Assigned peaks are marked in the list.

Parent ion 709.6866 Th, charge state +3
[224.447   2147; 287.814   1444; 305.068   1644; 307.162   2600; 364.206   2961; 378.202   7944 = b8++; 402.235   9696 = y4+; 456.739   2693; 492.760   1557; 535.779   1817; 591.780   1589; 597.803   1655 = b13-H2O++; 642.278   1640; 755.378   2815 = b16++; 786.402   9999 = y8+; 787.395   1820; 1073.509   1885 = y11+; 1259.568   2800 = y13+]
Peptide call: AAPHGAIHLADASEPATDGPTK
How sure: fairly high
Chemical formula: C91H143N27O32 | Calculated monoisotopic mass: 2126.0392 Da | Share of listed intensity explained: 63% | Bond coverage: 6 of 21 | Order not shown by the fragments: A1-H8, A10-D11, A12-E14, P15-A16, T17-D18, G19-K22

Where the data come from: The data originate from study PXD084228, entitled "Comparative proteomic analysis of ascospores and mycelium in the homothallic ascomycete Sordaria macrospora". Material from Sordaria macrospora was analysed. Sample details: genotype: wild type; medium: SWG medium. Enzyme used for proteolysis: trypsin. Fragment spectra were generated by HCD and measured on Q Exactive HF.